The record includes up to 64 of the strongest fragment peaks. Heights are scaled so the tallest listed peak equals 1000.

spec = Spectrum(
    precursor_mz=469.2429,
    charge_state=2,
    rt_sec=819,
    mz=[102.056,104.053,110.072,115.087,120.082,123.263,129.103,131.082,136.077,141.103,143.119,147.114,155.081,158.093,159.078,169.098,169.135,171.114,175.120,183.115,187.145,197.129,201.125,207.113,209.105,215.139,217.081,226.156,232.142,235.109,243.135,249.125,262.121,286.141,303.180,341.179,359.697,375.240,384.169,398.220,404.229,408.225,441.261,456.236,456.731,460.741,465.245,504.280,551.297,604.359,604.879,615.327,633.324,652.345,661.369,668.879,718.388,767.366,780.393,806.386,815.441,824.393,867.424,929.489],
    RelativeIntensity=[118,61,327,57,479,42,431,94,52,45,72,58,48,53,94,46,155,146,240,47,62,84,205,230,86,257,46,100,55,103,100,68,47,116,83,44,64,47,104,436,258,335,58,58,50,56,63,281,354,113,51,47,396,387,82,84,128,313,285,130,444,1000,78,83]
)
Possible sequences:
  IGDTFTAGR | near certain, 99%
Modifications: none; Chemical formula: C40H64N12O14; Calculated monoisotopic mass: 936.4665 Da; Mass error: +5.1 ppm; Intensity explained: 36%; Cleavages seen: 8 of 8; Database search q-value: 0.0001; Protein: Rhamnose ABC transporter, rhamnose-binding protein (DEACI_1981, A0A8S0Y2X0); Stretches of unproven order: none
Peak assignments:
175.120	y1+
232.142	y2+
303.180	y3+
404.229	y4+
551.297	y5+
652.345	y6+
767.366	y7+
824.393	y8+
171.114	b2+
286.141	b3+
158.093	y1-NH3+
806.386	y8-H2O+
143.119	a2+
120.082	F immonium

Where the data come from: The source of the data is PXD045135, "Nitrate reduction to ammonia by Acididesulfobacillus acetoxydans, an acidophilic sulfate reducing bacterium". Sample source (organism): Acididesulfobacillus acetoxydans. Sample details: strain: DSM 29876; material: cells; medium: anoxic basal medium with glycerol and yeast extract; time: mid-exponential phase; treatment: sulfate as electron acceptor (20 mM sulfate). Digestion was done with trypsin. The mass spectrometer used was Orbitrap Exploris 480, with HCD as the fragmentation method.